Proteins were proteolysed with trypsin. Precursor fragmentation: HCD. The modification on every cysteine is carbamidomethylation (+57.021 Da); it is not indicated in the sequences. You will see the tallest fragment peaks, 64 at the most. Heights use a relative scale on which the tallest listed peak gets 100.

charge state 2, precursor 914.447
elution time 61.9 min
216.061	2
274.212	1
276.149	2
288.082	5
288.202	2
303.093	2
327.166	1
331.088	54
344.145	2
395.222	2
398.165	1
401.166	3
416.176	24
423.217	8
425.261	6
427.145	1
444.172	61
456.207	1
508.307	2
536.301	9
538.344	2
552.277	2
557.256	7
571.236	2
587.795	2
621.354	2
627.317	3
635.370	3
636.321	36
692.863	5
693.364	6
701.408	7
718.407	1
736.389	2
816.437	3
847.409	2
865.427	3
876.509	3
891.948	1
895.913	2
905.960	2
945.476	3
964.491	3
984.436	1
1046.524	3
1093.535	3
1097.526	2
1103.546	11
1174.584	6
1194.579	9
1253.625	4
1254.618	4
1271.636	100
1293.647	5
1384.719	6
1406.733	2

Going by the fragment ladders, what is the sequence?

Precursor m/z 914.447, charge 2+, neutral mass 1826.879 Da.

Reading the y ions from the C-terminus, with water plus a proton (19.018) as the start:
y2 288.202: +269.184 = a gap consistent with L/I + R
y3 425.261: +137.059 = H
y4 538.344: +113.083 = L/I
y5 701.408: +163.064 = Y
y6 816.437: +115.029 = D
y7 945.476: +129.039 = E
y8 1046.524: +101.048 = T
y9 1103.546: +57.022 = G
y10 1174.584: +71.038 = A
y11 1271.636: +97.052 = P
y12 1384.719: +113.083 = L/I
Mass difference, last y ion to MH+: 443.17 = an unassigned stretch

b ladder, read from the N-terminal end, beginning with a proton (1.007):
b? 216.061: +215.054 = an unassigned stretch
b? 331.088: +115.027 = D
b? 444.172: +113.084 = L/I
b? 557.256: +113.084 = L/I

These steps get as far as [gap 215.054]DLLPAGTEDYLH[gap 269.184], leaving the gaps open. L stands for leucine or isoleucine, which have the same mass.

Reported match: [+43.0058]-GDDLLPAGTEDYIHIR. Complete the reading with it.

215.054 = [+43.0058]-GD (calculated 215.054)
269.184 = IR (calculated 269.185)
Whole peptide: calculated 1826.880 Da, measured 1826.879.

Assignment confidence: 99%
Ion assignments: [(1271.64, "y11"), (444.17, "b4"), (331.09, "b3"), (636.32, "y11(2+)"), (416.18, "a4"), (1103.55, "y9"), (701.41, "y5"), (557.26, "b5"), (1174.58, "y10"), (1384.72, "y12"), (425.26, "y3"), (693.36, "y12(2+) iso1"), (692.86, "y12(2+)"), (1254.62, "y11-NH3"), (1253.63, "y11-H2O"), (816.44, "y6"), (627.32, "y11-H2O(2+)"), (1046.52, "y8"), (945.48, "y7"), (288.20, "y2"), (216.06, "b2"), (303.09, "a3"), (571.24, "internal-PAGTED"), (552.28, "y9(2+)"), (344.15, "internal-DDL"), (538.34, "y4"), (587.80, "y10(2+)"), (327.17, "internal-PAGT"), (456.21, "internal-PAGTE")]